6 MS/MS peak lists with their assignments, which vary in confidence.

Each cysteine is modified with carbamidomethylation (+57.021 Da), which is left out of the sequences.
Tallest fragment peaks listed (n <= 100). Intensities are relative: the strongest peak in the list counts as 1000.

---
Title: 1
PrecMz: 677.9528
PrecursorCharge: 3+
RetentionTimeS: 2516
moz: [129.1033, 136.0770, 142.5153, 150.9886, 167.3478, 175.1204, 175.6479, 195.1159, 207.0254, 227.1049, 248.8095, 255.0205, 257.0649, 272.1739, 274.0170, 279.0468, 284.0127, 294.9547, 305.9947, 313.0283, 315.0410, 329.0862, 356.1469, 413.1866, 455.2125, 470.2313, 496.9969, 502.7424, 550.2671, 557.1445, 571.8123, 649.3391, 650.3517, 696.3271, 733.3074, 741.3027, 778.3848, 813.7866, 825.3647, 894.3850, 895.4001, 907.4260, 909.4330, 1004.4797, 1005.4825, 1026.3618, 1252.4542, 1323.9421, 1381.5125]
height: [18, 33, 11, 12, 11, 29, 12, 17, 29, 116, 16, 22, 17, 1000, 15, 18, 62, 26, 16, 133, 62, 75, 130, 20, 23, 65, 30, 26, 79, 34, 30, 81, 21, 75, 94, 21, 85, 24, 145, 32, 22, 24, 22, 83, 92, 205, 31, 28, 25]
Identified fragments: {"175.12": "y1 +R", "272.17": "y2 +P", "550.27": "y4 +YD", "649.34": "y5 +V", "778.38": "y6 +E", "907.43": "y7 +E", "1004.48": "y8 +P", "502.74": "y8^2", "733.31": "b12-17^2", "227.10": "internal-PE", "356.15": "internal-PEE", "136.08": "immonium Y", "1005.48": "y8 iso1"}
Matches:
1. [Carbamyl]-KPEDPEECPEEVYDPR (90%)
Monoisotopic mass: 2030.8528 Da
Cleavages seen: 7 of 15
Precursor neutral mass: 2030.837 Da

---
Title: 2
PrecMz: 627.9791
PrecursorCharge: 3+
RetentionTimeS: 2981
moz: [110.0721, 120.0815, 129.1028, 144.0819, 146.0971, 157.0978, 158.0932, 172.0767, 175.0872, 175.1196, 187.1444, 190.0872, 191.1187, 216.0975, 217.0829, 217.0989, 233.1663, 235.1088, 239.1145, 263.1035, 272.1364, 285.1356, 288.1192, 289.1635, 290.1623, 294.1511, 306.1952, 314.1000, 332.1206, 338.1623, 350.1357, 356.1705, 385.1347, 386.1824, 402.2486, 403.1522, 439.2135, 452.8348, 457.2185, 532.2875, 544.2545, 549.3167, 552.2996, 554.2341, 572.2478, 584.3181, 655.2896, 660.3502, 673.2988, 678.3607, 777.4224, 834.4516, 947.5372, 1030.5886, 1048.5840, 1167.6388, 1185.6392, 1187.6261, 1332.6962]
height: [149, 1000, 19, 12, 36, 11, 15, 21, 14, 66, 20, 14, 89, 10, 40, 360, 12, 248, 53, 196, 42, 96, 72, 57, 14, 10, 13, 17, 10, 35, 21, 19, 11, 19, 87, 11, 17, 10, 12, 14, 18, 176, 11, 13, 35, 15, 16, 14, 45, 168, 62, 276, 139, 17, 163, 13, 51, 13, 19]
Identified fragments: {"175.12": "y1 +R", "289.16": "y2 +N", "402.25": "y3 +L", "549.32": "y4 +F", "678.36": "y5 +E", "777.42": "y6 +V", "834.45": "y7 +G", "947.54": "y8 +I", "1048.58": "y9 +T", "1185.64": "y10 +H", "263.10": "b2 +FD", "350.14": "b3 +S", "158.09": "y1-17", "272.14": "y2-17", "532.29": "y4-17", "660.35": "y5-18", "1167.64": "y10-18", "584.32": "y10-18^2", "235.11": "a2", "129.10": "internal-GV-28", "157.10": "internal-GV", "217.08": "internal-SQ[Deamidated]", "239.11": "internal-HT", "285.14": "internal-FH", "288.12": "internal-SQ[Deamidated]A", "356.17": "internal-AFH", "386.18": "internal-FHT", "457.22": "internal-AFHT", "110.07": "immonium H", "120.08": "immonium F"}
Matches:
1. FDSQ[Deamidated]AFHTIGVEFLNR (95%)
Monoisotopic mass: 1880.9057 Da
Cleavages seen: 12 of 15
Precursor neutral mass: 1880.915 Da

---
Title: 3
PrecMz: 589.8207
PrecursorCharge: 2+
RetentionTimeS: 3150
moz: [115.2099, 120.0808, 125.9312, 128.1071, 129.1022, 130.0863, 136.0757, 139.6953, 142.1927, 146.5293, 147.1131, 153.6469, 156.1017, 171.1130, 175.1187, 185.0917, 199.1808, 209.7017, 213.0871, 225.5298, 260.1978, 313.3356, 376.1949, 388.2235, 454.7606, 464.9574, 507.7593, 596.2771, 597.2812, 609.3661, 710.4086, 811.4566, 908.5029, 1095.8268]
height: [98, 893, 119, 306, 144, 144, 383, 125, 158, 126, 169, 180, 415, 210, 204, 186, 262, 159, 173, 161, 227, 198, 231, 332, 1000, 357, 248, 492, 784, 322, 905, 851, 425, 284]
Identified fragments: {"147.11": "y1 +K", "260.20": "y2 +L", "609.37": "y5 +TTF", "710.41": "y6 +T", "811.46": "y7 +T", "908.50": "y8 +P", "454.76": "y8^2", "156.10": "b1 +[Acetyl]-L", "129.10": "y1-18", "130.09": "y1-17", "128.11": "a1", "185.09": "internal-DP-28", "213.09": "internal-DP", "120.08": "immonium F"}
Matches:
1. [Acetyl]-LDPTTTTFLK (99%)
Monoisotopic mass: 1177.6231 Da
Cleavages seen: 7 of 9
Precursor neutral mass: 1177.627 Da

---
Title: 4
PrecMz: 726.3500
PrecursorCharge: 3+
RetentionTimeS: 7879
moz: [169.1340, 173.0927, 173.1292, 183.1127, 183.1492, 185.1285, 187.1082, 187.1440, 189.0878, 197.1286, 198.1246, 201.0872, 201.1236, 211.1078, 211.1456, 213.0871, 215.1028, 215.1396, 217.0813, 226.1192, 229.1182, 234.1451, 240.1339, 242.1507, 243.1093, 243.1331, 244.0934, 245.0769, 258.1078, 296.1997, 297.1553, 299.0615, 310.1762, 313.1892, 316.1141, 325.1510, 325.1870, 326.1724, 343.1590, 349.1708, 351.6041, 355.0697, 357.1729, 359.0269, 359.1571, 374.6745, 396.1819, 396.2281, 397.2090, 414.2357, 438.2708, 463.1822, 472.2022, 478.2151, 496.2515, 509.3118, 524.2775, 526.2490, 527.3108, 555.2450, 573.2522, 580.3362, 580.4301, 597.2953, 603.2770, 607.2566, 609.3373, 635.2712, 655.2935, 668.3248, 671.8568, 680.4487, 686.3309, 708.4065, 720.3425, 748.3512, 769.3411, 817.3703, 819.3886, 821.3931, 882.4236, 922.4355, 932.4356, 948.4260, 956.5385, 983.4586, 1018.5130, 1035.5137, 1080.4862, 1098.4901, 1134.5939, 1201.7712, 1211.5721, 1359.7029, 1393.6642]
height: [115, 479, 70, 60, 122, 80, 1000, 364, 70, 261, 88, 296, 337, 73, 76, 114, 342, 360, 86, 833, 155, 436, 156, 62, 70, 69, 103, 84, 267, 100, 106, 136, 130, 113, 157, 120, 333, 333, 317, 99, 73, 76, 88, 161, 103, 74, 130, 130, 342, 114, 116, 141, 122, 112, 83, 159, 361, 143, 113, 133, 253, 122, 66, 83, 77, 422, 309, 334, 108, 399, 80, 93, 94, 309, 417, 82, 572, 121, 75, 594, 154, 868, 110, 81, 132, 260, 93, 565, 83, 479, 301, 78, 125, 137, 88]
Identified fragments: {"234.15": "y2 +SK", "349.17": "y3 +D", "478.22": "y4 +E", "607.26": "y5 +E", "720.34": "y6 +L", "821.39": "y7 +T", "922.44": "y8 +T", "1035.51": "y9 +L", "1134.59": "y10 +V", "1359.70": "y12 +PQ", "215.10": "b2 +DV", "343.16": "b3 +Q", "472.20": "b4 +E", "573.25": "b5 +T", "686.33": "b6 +L", "817.37": "b7 +M", "325.15": "b3-18", "555.25": "b5-18", "668.32": "b6-18", "187.11": "a2", "325.19": "internal-PQV", "359.16": "internal-QET", "438.27": "internal-PQVL"}
Matches:
1. DVQETLMPQVLTTLEEDSK with an M+1 precursor (80%)
2. DVQETLMPQ[Deamidated]VLTTLEEDSK (10%)
The 1 Da shift has two readings: isotope or deamidation.
Precursor neutral mass: 2176.028 Da (M+1 peak)

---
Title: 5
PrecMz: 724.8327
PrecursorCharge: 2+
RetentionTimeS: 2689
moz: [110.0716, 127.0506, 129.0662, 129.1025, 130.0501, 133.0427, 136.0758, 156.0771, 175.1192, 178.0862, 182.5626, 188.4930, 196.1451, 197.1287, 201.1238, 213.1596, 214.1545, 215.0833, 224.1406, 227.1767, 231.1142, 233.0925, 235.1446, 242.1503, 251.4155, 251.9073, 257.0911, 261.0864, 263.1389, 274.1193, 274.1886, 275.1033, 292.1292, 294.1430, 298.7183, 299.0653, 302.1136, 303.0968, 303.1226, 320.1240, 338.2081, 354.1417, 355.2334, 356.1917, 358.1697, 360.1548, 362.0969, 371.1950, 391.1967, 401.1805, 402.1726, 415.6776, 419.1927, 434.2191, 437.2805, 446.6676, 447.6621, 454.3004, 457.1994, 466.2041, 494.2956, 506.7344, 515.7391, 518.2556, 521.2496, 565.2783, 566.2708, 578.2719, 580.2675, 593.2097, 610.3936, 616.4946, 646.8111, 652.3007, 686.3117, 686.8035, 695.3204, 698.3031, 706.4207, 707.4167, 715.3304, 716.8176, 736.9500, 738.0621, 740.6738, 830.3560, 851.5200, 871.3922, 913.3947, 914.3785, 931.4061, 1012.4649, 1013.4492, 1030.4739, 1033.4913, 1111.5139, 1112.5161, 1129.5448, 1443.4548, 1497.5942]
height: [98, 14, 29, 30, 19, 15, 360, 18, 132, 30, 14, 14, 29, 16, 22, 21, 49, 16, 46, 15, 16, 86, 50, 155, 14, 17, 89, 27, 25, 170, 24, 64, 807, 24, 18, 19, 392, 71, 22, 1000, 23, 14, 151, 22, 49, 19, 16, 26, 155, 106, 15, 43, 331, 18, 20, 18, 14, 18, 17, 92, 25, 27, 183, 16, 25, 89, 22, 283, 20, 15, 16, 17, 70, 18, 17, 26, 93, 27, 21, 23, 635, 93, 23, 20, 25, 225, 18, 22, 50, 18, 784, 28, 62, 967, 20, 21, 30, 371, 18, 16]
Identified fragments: {"175.12": "y1 +R", "274.19": "y2 +V", "434.22": "y3 +C", "521.25": "y4 +S", "578.27": "y5 +G", "715.33": "y6 +H", "358.17": "y6^2", "830.36": "y7 +D", "415.68": "y7^2", "931.41": "y8 +T", "466.20": "y8^2", "1030.47": "y9 +V", "515.74": "y9^2", "1129.54": "y10 +V", "565.28": "y10^2", "646.81": "y11^2 +Y", "320.12": "b2 +[Acetyl]-NY", "419.19": "b3 +V", "518.26": "b4 +V", "871.39": "b7 +TDH", "698.30": "y6-17", "913.39": "y8-18", "914.38": "y8-17", "457.20": "y8-18^2", "1012.46": "y9-18", "1013.45": "y9-17", "506.73": "y9-18^2", "1112.52": "y10-17", "302.11": "b2-18", "303.10": "b2-17", "401.18": "b3-18", "402.17": "b3-17", "129.07": "a1", "292.13": "a2", "391.20": "a3", "201.12": "internal-VT", "235.14": "internal-YV-28", "263.14": "internal-YV", "354.14": "internal-TDH", "110.07": "immonium H", "133.04": "immonium C(cam)", "136.08": "immonium Y"}
Matches:
1. [Acetyl]-NYVVTDHGSCVR (99%)
Monoisotopic mass: 1447.6514 Da
Cleavages seen: 11 of 11
Precursor neutral mass: 1447.651 Da

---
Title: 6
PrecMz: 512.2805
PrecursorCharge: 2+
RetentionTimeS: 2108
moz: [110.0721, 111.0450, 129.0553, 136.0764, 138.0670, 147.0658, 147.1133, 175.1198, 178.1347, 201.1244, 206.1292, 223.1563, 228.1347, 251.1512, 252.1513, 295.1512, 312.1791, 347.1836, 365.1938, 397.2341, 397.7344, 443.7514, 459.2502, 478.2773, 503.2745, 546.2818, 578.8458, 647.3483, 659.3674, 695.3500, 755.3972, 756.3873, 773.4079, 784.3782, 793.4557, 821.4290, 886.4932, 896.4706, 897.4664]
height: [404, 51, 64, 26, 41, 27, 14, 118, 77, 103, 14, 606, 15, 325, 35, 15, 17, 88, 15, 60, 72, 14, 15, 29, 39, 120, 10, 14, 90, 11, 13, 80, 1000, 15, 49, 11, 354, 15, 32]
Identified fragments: {"175.12": "y1 +R", "312.18": "y2 +H", "459.25": "y3 +F", "546.28": "y4 +S", "659.37": "y5 +I", "773.41": "y6 +N", "886.49": "y7 +I", "443.75": "y7^2", "251.15": "b2 +HI", "365.19": "b3 +N", "478.28": "b4 +I", "295.15": "y2-17", "755.40": "y6-18", "756.39": "y6-17", "347.18": "b3-18", "695.35": "b6-17", "223.16": "a2", "503.27": "precursor-18^2", "201.12": "internal-IS", "228.13": "internal-IN", "110.07": "immonium H"}
Matches:
1. HINISFHR (99%)
Monoisotopic mass: 1022.5410 Da
Cleavages seen: 7 of 7
Precursor neutral mass: 1022.546 Da

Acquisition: The biological material was derived from Homo sapiens. Digestion was done with trypsin. Fragmentation method: HCD.